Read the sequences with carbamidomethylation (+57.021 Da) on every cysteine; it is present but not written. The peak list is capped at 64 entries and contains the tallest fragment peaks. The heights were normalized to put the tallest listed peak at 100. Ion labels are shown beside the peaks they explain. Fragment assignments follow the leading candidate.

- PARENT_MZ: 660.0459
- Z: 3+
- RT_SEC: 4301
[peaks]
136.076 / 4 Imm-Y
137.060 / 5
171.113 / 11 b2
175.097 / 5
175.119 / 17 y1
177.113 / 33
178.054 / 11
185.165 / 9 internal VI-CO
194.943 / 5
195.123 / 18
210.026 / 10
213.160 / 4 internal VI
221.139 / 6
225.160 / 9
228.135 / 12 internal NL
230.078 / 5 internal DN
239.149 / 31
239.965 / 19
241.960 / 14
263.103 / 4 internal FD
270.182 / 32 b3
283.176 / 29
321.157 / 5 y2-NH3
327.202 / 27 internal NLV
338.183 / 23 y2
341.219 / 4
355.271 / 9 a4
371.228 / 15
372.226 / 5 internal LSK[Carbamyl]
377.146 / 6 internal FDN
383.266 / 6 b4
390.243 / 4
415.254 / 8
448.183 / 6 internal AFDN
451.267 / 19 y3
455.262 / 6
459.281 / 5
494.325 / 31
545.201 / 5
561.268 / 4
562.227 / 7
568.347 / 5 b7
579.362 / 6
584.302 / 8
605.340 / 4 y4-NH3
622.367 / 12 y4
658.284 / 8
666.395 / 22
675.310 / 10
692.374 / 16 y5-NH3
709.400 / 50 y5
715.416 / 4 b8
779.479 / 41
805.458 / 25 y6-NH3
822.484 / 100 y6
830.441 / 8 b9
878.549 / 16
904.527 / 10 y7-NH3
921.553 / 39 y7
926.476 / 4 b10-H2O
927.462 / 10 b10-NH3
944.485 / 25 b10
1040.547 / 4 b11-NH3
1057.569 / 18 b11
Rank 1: LGVIGGAFDNLVLSK[Carbamyl]LYR [0.90]
Modified residues: carbamylation on K15; Chemical formula: C91H148N24O25; Theoretical neutral mass: 1977.1047 Da; Mass error: +5.6 ppm; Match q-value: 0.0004; Precursor neutral mass: 1977.116 Da; Order not shown by the fragments: L1-G2, G5-A7

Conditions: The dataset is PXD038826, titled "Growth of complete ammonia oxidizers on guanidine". Species: Candidatus Nitrospira inopinata. Protein cleavage by trypsin. Spectra from Q Exactive HF, fragmentation method HCD.